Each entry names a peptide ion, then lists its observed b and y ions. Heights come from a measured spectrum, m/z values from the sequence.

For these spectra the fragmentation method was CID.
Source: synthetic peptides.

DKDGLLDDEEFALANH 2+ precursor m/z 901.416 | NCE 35
* 270.1197 = 120 (y2+)
* 341.1568 = 300 (y3+)
* 359.1561 = 190 (b3+)
* 416.1776 = 90 (b4+)
* 436.7034 = 70 (b8++)
* 454.2408 = 320 (y4+)
* 501.2247 = 30 (b9++)
* 523.2329 = 50 (y9++)
* 525.2780 = 260 (y5+)
* 529.2617 = 180 (b5+)
* 565.7460 = 70 (b10++)
* 580.7463 = 60 (y10++)
* 637.2884 = 40 (y11++)
* 639.2802 = 30 (b11++)
* 642.3457 = 440 (b6+)
* 672.3464 = 529 (y6+)
* 674.7988 = 50 (b12++)
* 693.8304 = 70 (y12++)
* 722.3412 = 120 (y13++)
* 731.3408 = 150 (b13++)
* 757.3727 = 719 (b7+)
* 766.8594 = 190 (b14++)
* 779.8546 = 70 (y14++)
* 801.3890 = 380 (y7+)
* 823.8809 = 799 (b15++)
* 843.9021 = 999 (y15++)
* 872.3996 = 849 (b8+)
* 930.4316 = 529 (y8+)
* 1001.4422 = 300 (b9+)
* 1045.4585 = 779 (y9+)
* 1130.4847 = 330 (b10+)
* 1160.4855 = 879 (y10+)
* 1273.5696 = 989 (y11+)
* 1277.5532 = 310 (b11+)
* 1348.5903 = 450 (b12+)
* 1386.6536 = 140 (y12+)
* 1443.6750 = 440 (y13+)
* 1461.6744 = 490 (b13+)
* 1532.7115 = 609 (b14+)
* 1558.7020 = 310 (y14+)
* 1646.7544 = 669 (b15+)

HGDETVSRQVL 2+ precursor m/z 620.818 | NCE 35
* 195.0876 = 80 (b2+)
* 231.1703 = 10 (y2+)
* 310.1146 = 90 (b3+)
* 320.1403 = 30 (b6++)
* 359.2289 = 20 (y3+)
* 401.7427 = 30 (y7++)
* 439.1572 = 110 (b4+)
* 441.7068 = 50 (b8++)
* 466.2640 = 20 (y8++)
* 505.7361 = 320 (b9++)
* 515.3300 = 60 (y4+)
* 523.7775 = 40 (y9++)
* 540.2049 = 70 (b5+)
* 552.2882 = 20 (y10++)
* 555.2703 = 999 (b10++)
* 602.3621 = 549 (y5+)
* 639.2733 = 80 (b6+)
* 701.4304 = 150 (y6+)
* 726.3053 = 10 (b7+)
* 802.4781 = 170 (y7+)
* 882.4064 = 60 (b8+)
* 931.5208 = 200 (y8+)
* 1010.4650 = 10 (b9+)
* 1046.5476 = 220 (y9+)
* 1103.5691 = 360 (y10+)

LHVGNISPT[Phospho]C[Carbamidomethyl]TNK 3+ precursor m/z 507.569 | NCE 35
* 147.1128 = 20 (y1+)
* 175.6130 = 30 (b3++)
* 204.1237 = 10 (b4++)
* 251.1503 = 40 (b2+)
* 261.1557 = 30 (y2+)
* 317.6872 = 90 (b6++)
* 350.2187 = 20 (b3+)
* 352.1277 = 80 (y5++)
* 361.2032 = 999 (b7++)
* 362.2034 = 70 (y3+)
* 400.6541 = 509 (y6++)
* 407.2401 = 50 (b4+)
* 409.7296 = 50 (b8++)
* 444.1701 = 210 (y7++)
* 500.7121 = 30 (y8++)
* 521.2831 = 20 (b5+)
* 522.2341 = 40 (y4+)
* 557.7336 = 10 (y9++)
* 580.2520 = 20 (b10++)
* 586.2443 = 110 (y10++)
* 630.7758 = 80 (b11++)
* 634.3671 = 240 (b6+)
* 635.7785 = 110 (y11++)
* 687.7972 = 40 (b12++)
* 703.2480 = 80 (y5+)
* 704.3080 = 40 (y12++)
* 721.3992 = 270 (b7+)
* 800.3008 = 649 (y6+)
* 887.3329 = 30 (y7+)

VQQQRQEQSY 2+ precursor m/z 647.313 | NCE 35
* 228.1343 = 150 (b2+)
* 269.1132 = 260 (y2+)
* 356.1928 = 60 (b3+)
* 384.7092 = 30 (b6++)
* 397.1718 = 120 (y3+)
* 449.2305 = 100 (b7++)
* 484.2514 = 110 (b4+)
* 513.2598 = 789 (b8++)
* 526.2144 = 70 (y4+)
* 533.7493 = 250 (y8++)
* 556.7758 = 999 (b9++)
* 597.7785 = 100 (y9++)
* 640.3525 = 150 (b5+)
* 654.2729 = 20 (y5+)
* 768.4111 = 230 (b6+)
* 810.3741 = 190 (y6+)
* 897.4537 = 460 (b7+)
* 938.4326 = 140 (y7+)
* 1025.5123 = 440 (b8+)
* 1066.4912 = 410 (y8+)
* 1112.5443 = 10 (b9+)